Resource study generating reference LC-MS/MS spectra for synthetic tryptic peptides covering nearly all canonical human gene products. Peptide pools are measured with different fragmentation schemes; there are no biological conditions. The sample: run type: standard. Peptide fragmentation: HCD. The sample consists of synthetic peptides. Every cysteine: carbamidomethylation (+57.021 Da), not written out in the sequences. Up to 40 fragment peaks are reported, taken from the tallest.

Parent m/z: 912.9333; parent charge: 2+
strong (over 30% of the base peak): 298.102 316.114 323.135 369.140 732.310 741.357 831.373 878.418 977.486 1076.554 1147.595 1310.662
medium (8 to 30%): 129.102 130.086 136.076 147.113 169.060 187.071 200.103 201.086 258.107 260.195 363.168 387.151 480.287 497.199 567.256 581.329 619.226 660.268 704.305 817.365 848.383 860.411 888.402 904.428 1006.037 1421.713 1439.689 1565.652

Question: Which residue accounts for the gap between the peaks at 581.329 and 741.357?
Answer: Taking the difference yields 160.028, in agreement with cysteine (C) with carbamidomethylation, residue mass 160.031.

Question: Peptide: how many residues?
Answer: 16 amino acid residues.

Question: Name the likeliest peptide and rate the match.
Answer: EGEAQYAVVHCTGYIK
Reliability: 99%

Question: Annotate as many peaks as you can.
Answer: [(129.102, "y1-H2O"), (130.086, "y1-NH3"), (136.076, "imm(Y)"), (147.113, "y1"), (169.060, "b2-H2O"), (187.071, "b2"), (200.103, "internal-AQ"), (201.086, "internal-EA"), (258.107, "internal-GEA"), (260.195, "y2"), (298.102, "b3-H2O"), (316.114, "b3"), (363.168, "internal-AQY"), (369.140, "b4-H2O"), (387.151, "b4"), (480.287, "y4"), (497.199, "b5-H2O"), (581.329, "y5"), (660.268, "b6-H2O"), (741.357, "y6"), (831.373, "b15-NH3++"), (848.383, "b8"), (860.411, "y7-H2O"), (878.418, "y7"), (904.428, "parent-NH3++"), (977.486, "y8"), (1076.554, "y9"), (1147.595, "y10"), (1310.662, "y11"), (1565.652, "b14")]

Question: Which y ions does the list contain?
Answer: y1, y2, y4, y5, y6, y7, y8, y9, y10 and y11.